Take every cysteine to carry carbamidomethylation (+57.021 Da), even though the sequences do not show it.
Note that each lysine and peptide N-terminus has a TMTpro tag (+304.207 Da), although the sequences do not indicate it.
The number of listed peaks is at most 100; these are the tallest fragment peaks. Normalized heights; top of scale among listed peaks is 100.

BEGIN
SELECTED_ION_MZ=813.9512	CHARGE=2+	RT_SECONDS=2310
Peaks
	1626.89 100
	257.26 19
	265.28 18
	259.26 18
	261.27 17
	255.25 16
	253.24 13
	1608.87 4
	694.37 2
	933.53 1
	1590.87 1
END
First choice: QSSSPEQQK (possible)
Precursor neutral mass: 1625.888 Da
Labelled peaks: 694.37 is b4; 933.53 is y5; 1626.89 is p

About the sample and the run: Source organism: Cricetulus griseus. The sample: run type: fraction series; strain: CHO-K1 GS; material: cells; extract: tryptic peptides, high pH reversed-phase fraction; fraction: fraction 2. Cleaved with trypsin. The mass spectrometer used for acquisition was timsTOF Pro.